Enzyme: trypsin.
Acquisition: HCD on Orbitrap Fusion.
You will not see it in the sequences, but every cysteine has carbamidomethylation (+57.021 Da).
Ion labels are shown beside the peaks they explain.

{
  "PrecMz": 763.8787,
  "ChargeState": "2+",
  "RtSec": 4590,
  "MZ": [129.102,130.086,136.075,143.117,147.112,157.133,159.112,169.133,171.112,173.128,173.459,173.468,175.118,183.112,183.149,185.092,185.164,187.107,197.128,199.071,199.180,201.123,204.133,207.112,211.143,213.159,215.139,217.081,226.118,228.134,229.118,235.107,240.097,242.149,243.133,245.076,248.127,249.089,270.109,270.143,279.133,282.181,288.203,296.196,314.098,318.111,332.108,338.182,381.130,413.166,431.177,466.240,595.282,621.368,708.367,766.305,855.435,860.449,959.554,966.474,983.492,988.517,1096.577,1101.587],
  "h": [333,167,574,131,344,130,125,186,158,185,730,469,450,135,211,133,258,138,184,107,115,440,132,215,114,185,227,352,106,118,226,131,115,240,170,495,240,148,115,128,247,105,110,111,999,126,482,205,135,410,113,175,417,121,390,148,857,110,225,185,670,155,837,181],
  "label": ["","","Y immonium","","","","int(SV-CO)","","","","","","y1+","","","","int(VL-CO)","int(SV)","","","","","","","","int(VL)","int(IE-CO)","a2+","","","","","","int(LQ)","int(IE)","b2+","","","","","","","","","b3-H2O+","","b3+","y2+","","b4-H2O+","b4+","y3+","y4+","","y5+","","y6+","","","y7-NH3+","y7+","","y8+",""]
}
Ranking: {"DESVLQFIEQYR": "99%"}
Mass error: +1.0 ppm
Backbone bonds with an ion: 10 of 11
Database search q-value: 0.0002
Precursor neutral mass: 1525.743 Da
Order taken from the database: D1-E2